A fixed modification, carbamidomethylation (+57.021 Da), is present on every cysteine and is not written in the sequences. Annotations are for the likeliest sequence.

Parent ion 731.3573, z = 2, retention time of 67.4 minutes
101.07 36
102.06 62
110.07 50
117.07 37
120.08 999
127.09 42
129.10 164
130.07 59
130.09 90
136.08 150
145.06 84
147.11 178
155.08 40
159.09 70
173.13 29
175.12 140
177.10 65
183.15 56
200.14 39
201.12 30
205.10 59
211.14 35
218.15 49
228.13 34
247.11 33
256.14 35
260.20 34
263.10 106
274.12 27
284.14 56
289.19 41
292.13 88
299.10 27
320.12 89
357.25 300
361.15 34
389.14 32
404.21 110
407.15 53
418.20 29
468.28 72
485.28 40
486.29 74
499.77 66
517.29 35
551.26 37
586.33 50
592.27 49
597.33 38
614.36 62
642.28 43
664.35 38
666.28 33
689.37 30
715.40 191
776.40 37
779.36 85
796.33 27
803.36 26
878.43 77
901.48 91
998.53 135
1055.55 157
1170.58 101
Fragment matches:
  101.07 immonium Q
  102.06 immonium E
  117.07 a2
  120.08 immonium F
  127.09 int. GP-CO
  129.10 y1-H2O
  130.09 y1-NH3
  145.06 b2
  147.11 y1
  155.08 int. GP
  159.09 immonium W
  177.10 int. GF-CO
  183.15 int. PL-CO
  205.10 int. GF
  211.14 int. PL
  256.14 int. PW-CO
  260.20 y2
  263.10 int. FD
  274.12 b3-H2O
  284.14 int. PW
  292.13 b3
  320.12 int. GFD
  357.25 y3
  389.14 b4-H2O
  407.15 b4
  468.28 y4-H2O
  486.29 y4
  499.77 y8++
  597.33 y5-NH3
  715.40 y6
  901.48 y7
  998.53 y8
  1055.55 y9
  1170.58 y10
Top hit: SGFDGPWTQEPLK
Confidence: 0.99
PTMs: none
Molecular formula: C67H96N16O21
Error: +4.4 ppm
Order not fixed by the main ion series: S1-G2, T8-Q9

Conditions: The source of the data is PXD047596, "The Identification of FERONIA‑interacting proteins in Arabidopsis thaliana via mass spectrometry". Organism: Arabidopsis thaliana. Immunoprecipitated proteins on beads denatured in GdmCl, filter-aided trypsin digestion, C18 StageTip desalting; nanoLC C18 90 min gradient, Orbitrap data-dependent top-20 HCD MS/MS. Proteins were proteolysed with trypsin. Fragment spectra were generated by HCD and measured on Q Exactive HF-X.